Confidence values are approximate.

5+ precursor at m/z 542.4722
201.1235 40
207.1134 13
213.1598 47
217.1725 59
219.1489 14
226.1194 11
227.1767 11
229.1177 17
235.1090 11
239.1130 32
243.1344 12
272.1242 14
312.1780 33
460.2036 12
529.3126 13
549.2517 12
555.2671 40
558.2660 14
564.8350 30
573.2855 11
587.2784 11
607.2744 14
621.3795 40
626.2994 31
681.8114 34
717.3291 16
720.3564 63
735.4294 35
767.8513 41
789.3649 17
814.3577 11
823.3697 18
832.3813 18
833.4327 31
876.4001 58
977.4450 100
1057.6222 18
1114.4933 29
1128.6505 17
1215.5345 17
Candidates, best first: {"IVFSDKELLETAFTHTSYANEHR": "99%"}
Chemical formula: C121H182N32O39; Theoretical neutral mass: 2707.3242 Da; Bond coverage: 13 of 22; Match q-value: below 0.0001; Protein: Ribonuclease 3 (rnc, Q8DT66); Position in protein: 14-36; Protein's organism: Streptococcus mutans; Measured neutral mass: 2707.325 Da; Residues the ladder does not order: I1-V2, F3-L9, N20-E21, H22-R23
Peaks accounted for:
207.1134,int. FS-CO
213.1598,b2+
227.1767,int. LL
235.1090,int. FS
239.1130,int. TH
243.1344,int. EL
312.1780,y2+
460.2036,int. SDKE
549.2517,y9-NH3++
555.2671,y4+
626.2994,y5+
681.8114,y11++
717.3291,y12++
767.8513,y13++
789.3649,y6+
823.3697,y14-H2O++
832.3813,y14++
876.4001,y7+
977.4450,y8+
1114.4933,y9+
1215.5345,y10+

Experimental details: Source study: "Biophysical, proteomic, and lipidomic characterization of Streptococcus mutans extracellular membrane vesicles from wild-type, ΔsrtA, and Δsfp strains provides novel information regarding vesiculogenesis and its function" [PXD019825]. Material from Streptococcus mutans serotype C was analysed. Experimental condition: material: cytoplasmic membrane; medium: Terleckyj defined medium; genotype: sfp deletion. Proteins were cut into peptides with trypsin. MS/MS acquired on Q Exactive HF.